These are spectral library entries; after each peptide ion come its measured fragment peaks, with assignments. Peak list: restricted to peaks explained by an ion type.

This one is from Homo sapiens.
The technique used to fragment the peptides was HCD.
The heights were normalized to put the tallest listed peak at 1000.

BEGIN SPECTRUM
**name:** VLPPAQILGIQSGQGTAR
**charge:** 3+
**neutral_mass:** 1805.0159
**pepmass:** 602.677
#m/z	intensidad	asignación
1087.587	92	y(11)
974.502	276	y(10)
889.547	187	b(9)
804.394	413	y(8)
797.436	731	y(16)++
787.371	160	y(8)-NH3
719.443	103	b(7)
676.335	1000	y(7)
620.379	192	internal-PPAQIL
606.356	125	b(6)
589.304	515	y(6)
532.284	106	y(5)
507.291	272	internal-PPAQI
404.225	332	y(4)
393.696	197	y(8)-H2O++
297.155	87	internal-PAQ
266.151	72	internal-PPA
213.159	214	b(2)
185.164	573	a(2)
175.119	94	y(1)
END SPECTRUM
Confidence: firm

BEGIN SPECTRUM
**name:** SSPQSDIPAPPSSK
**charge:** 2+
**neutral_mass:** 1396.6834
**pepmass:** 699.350
#m/z	intensidad	asignación
998.514	363	y(10)
911.485	85	y(9)
796.456	143	y(8)
715.329	69	b(7)
683.372	871	y(7)
612.316	651	y(12)++
603.807	162	y(12)-NH3++
603.314	98	y(12)-H2O++
541.264	178	internal-PQSDI
515.282	1000	y(5)
497.274	144	y(5)-H2O
428.176	308	internal-PQSD
418.229	129	y(4)
313.149	145	internal-SPQ
226.118	559	internal-PQ
198.124	72	internal-PQ-CO
169.097	207	internal-PA
147.113	114	y(1)
141.102	90	internal-PA-CO
129.102	509	y(1)-H2O
END SPECTRUM
Confidence: firm

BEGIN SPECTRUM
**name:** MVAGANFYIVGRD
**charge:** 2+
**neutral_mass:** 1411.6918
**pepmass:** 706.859
#m/z	intensidad	asignación
1182.595	793	y(11)
1111.558	356	y(10)
1054.536	123	y(9)
983.494	341	y(8)
869.453	252	y(7)
722.385	408	y(6)
559.322	244	y(5)
446.236	299	y(4)
347.169	272	y(3)
302.153	85	b(3)
299.173	82	internal-VAGA
231.117	438	b(2)
203.122	1000	a(2)
136.076	195	imm. Y
120.081	161	imm. F
END SPECTRUM
Confidence: firm

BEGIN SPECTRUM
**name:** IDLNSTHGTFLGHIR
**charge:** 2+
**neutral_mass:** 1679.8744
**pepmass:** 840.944
#m/z	intensidad	asignación
1339.682	73	y(12)
1225.646	227	y(11)
1138.607	304	y(10)
1037.569	689	y(9)
900.504	1000	y(8)
843.486	282	y(7)
838.406	67	b(8)
832.437	452	p-NH3++
831.936	201	p-H2O++
784.402	301	y(14)++
781.381	244	b(7)
742.428	167	y(6)
726.887	671	y(13)++
718.376	82	y(13)-NH3++
670.345	194	y(12)++
613.323	165	y(11)++
595.370	76	y(5)
569.810	75	y(10)++
519.285	218	y(9)++
482.284	288	y(4)
342.202	70	b(3)
229.118	213	b(2)
228.133	71	internal-LN
175.119	283	y(1)
END SPECTRUM
Confidence: firm